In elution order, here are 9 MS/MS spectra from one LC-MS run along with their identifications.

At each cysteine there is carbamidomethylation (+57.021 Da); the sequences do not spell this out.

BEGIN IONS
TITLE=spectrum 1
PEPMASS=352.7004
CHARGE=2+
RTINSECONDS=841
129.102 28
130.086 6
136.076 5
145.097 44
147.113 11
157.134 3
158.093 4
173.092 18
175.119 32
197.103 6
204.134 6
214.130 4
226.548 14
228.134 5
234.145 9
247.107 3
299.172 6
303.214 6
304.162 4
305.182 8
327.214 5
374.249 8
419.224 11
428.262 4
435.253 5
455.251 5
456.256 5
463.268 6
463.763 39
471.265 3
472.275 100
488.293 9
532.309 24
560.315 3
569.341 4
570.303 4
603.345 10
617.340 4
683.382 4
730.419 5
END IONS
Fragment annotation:
147.113	y1 +K
234.145	y2 +S
305.182	y3 +A
419.224	y4 +N
532.309	y5 +L
603.345	y6 +A
173.092	b2 +TA
129.102	y1-H2O
130.086	y1-NH3
145.097	a2
299.172	int ALN
Match: TALNASK
How sure: 99%
Molecular formula: C29H53N9O11
Mass error: -0.3 ppm
Backbone bonds with an ion: 6 of 6
Protein: Diguanylate cyclase (GGDEF) domain-containing protein (Ferpe_0472, H9UAR8)
Looks chimeric with: IGRLENAKR, charge 3, m/z 352.88; its peaks: y1 175.119, y2 303.214, b3 327.214, y3 374.249, y4 488.293, b5 569.341, y5 617.340, b6 683.382, y6 730.419

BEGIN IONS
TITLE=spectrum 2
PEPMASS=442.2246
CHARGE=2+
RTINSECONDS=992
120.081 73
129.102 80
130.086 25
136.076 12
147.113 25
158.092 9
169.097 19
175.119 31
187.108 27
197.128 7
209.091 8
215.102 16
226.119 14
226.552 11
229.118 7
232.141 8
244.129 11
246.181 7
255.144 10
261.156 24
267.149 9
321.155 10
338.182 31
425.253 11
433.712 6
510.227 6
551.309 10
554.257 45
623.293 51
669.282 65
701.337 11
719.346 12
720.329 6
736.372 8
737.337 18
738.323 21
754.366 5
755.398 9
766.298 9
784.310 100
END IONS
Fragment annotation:
147.113	y1 +K
261.156	y2 +N
736.372	y6
623.293	b5
737.337	b6 +N
129.102	y1-H2O
130.086	y1-NH3
244.129	y2-NH3
719.346	y6-NH3
267.149	a2
433.712	p-NH3^2
120.081	imm(F)
Match: FFRGDNK
How sure: 95%
Molecular formula: C40H58N12O11
Mass error: -0.2 ppm
Backbone bonds with an ion: 3 of 6
Protein: ATPase involved in chromosome partitioning (Ferpe_0177, H9U9Y5)

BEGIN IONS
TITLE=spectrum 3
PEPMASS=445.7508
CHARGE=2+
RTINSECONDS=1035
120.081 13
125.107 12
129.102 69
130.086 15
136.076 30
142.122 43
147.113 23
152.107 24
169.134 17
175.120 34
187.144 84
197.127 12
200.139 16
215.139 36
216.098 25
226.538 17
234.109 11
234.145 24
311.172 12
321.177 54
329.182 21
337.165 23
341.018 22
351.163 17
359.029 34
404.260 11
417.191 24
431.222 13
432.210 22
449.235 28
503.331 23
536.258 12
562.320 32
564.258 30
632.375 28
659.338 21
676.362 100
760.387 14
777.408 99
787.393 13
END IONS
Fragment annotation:
147.113	y1 +K
234.145	y2 +S
321.177	y3 +S
449.235	y4 +Q
562.320	y5 +L
676.362	y6 +N
777.408	y7 +T
215.139	b2 +LT
329.182	b3 +N
129.102	y1-H2O
130.086	y1-NH3
431.222	y4-H2O
432.210	y4-NH3
659.338	y6-NH3
760.387	y7-NH3
197.127	b2-H2O
311.172	b3-H2O
187.144	a2
216.098	int TN
Match: LTNLQSSK
How sure: 99%
Molecular formula: C37H67N11O14
Mass error: +0.2 ppm
Backbone bonds with an ion: 7 of 7
Protein: S-layer protein (Ferpe_0779, H9UBK3)
Looks chimeric with: RMEFHEVTKR, charge 3, m/z 444.90; its peaks: y1 175.120, y3 404.260, b3 417.191, y4 503.331, b4 564.258, y5 632.375

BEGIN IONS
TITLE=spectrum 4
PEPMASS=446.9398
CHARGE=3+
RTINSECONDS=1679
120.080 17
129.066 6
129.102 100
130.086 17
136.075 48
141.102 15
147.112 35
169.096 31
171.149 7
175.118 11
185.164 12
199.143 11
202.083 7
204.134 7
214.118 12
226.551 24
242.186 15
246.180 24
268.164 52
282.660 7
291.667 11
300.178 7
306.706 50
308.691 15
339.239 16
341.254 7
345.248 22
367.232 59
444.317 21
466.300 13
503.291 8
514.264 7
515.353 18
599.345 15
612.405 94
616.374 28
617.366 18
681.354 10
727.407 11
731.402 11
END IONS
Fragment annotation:
147.112	y1 +K
246.180	y2 +V
345.248	y3 +V
444.317	y4 +V
515.353	y5 +A
612.405	y6 +P
306.706	y6^2
242.186	b2 +LK
341.254	b3 +V
599.345	b6 +NSG
300.178	b6^2
727.407	b7 +Q
129.102	y1-H2O
130.086	y1-NH3
291.667	b6-NH3^2
268.164	int PAV
367.232	int PAVV
466.300	int PAVVV
Match: LKVNSGQPAVVVK
How sure: 99%
Molecular formula: C60H107N17O17
Mass error: -4.1 ppm
Backbone bonds with an ion: 9 of 12
Protein: Uncharacterized protein (Ferpe_1999, H9UEV4)

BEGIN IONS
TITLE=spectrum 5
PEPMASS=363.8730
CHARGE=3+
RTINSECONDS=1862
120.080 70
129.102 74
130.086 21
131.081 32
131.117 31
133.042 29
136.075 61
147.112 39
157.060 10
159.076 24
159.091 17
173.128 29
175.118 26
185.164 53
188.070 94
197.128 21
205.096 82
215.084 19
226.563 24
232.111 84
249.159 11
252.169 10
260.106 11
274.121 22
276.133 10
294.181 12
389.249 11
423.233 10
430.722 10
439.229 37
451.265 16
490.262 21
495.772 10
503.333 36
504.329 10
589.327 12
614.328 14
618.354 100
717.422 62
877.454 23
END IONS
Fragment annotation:
147.112	y1 +K
503.333	y4 +SLR
252.169	y4^2
618.354	y5 +D
717.422	y6 +V
877.454	y7 +C
439.229	y7^2
495.772	y8^2 +L
129.102	y1-H2O
130.086	y1-NH3
185.164	a2
133.042	imm(C(cam))
Match: VLCVDSLRK
How sure: 99%
Molecular formula: C46H84N14O14S
Mass error: -3.7 ppm
Backbone bonds with an ion: 6 of 8
Protein: 4-alpha-L-fucosyltransferase (Fuc4NAc transferase) (Ferpe_1102, H9UCG3)

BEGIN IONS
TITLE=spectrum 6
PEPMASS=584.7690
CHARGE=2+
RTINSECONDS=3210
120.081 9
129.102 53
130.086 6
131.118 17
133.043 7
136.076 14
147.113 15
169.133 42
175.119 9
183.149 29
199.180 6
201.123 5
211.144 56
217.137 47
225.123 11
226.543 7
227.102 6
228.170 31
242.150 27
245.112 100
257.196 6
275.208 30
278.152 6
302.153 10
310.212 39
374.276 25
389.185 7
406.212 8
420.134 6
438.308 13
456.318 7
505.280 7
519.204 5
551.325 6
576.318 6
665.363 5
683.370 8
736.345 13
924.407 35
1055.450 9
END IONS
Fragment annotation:
147.113	y1 +K
278.152	y2 +M
406.212	y3 +Q
505.280	y4 +V
576.318	y5 +A
736.345	y6 +C
924.407	y8 +GM
1055.450	y9 +M
302.153	b3 +IMG
129.102	y1-H2O
130.086	y1-NH3
389.185	y3-NH3
217.137	a2
420.134	int GMCA
133.043	imm(C(cam))
Match: IMGMCAVQMK
How sure: 99%
Molecular formula: C47H85N13O13S4
Mass error: -3.3 ppm
Backbone bonds with an ion: 9 of 9
Protein: Phosphoglucosamine mutase (glmM, H9UDB5)

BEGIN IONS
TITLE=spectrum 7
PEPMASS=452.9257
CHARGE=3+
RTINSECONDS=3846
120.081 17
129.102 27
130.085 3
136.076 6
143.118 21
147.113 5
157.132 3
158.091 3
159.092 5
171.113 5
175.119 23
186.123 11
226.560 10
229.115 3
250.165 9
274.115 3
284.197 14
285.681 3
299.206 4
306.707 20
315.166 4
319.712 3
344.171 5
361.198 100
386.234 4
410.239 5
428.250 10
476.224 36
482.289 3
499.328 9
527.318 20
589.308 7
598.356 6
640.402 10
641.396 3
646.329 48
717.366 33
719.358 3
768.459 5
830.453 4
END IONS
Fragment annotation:
175.119	y1 +R
361.198	y2 +W
476.224	y3 +D
589.308	y4 +I
646.329	y5 +G
717.366	y6 +A
830.453	y7 +L
171.113	b2 +LG
299.206	b3 +K
428.250	b4 +E
527.318	b5 +V
640.402	b6 +L
768.459	b8 +AG
158.091	y1-NH3
344.171	y2-NH3
410.239	b4-H2O
143.118	a2
186.123	int GK
284.197	int VLA
315.166	int GKE
159.092	imm(W)
Match: LGKEVLAGIDWR
How sure: 99%
Molecular formula: C62H101N17O17
Mass error: -0.6 ppm
Backbone bonds with an ion: 10 of 11
Protein: Exopolyphosphatase-like enzyme (Ferpe_0786, H9UBL0)

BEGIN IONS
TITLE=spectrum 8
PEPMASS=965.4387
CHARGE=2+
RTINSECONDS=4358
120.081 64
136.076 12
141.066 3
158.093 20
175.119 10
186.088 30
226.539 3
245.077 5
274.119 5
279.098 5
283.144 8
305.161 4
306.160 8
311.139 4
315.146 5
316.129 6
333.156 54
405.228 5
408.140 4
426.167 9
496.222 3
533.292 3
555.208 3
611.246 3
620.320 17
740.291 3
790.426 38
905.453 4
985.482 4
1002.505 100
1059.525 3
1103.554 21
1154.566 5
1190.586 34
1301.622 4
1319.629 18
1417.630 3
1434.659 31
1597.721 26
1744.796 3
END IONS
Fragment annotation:
175.119	y1 +R
306.160	y2 +M
405.228	y3 +V
533.292	y4 +Q
620.320	y5 +S
790.426	y7 +GI
905.453	y8 +D
1002.505	y9 +P
1103.554	y10 +T
1190.586	y11 +S
1319.629	y12 +E
1434.659	y13 +D
1597.721	y14 +Y
1744.796	y15 +F
186.088	b2 +NA
333.156	b3 +F
496.222	b4 +Y
611.246	b5 +D
740.291	b6 +E
985.482	y9-NH3
1301.622	y12-H2O
1417.630	y13-NH3
315.146	b3-H2O
316.129	b3-NH3
158.093	a2
305.161	a3
245.077	int DE
279.098	int YD
283.144	int FY-CO
311.139	int FY
408.140	int YDE
426.167	int FYD
555.208	int FYDE
120.081	imm(F)
136.076	imm(Y)
Match: NAFYDESTPDGISQVMR
How sure: 99%
Molecular formula: C82H124N22O30S
Mass error: +2.8 ppm
Backbone bonds with an ion: 14 of 16
Protein: Glutamine synthetase (Ferpe_0791, H9UBL4)

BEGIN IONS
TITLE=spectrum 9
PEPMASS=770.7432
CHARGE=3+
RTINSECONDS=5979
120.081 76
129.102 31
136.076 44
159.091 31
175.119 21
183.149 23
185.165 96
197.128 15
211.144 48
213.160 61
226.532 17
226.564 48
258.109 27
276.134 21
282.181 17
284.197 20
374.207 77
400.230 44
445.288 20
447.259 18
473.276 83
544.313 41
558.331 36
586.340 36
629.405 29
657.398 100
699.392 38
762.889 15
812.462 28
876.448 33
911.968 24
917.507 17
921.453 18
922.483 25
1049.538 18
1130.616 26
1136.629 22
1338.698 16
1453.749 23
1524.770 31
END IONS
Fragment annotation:
1136.629	y9
1338.698	y11 +AM
1453.749	y12 +D
1524.770	y13 +A
762.889	y13^2
876.448	y16^2 +GAV
911.968	y17^2 +A
1049.538	y20^2 +AGF
213.160	b2 +VL
284.197	b3 +A
129.102	y1-H2O
185.165	a2
258.109	int ADA
276.134	int AGF
120.081	imm(F)
Match: VLAGFAGAVADAMTLLERFETK
How sure: 90%
Molecular formula: C104H168N26O31S
Mass error: -0.5 ppm
Backbone bonds with an ion: 8 of 21
Protein: ATP-dependent protease subunit HslV (hslV, H9UC29)

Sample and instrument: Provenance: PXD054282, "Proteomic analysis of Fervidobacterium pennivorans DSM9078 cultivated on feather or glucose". The origin of the sample is Fervidobacterium pennivorans DSM 9078. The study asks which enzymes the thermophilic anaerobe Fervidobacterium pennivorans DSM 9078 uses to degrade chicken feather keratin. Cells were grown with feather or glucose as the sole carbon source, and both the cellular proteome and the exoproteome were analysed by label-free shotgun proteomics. Recorded for this sample: strain: DSM 9078; genome: CP003260. The peptides result from digestion with trypsin. Instrument used: Orbitrap Exploris 480.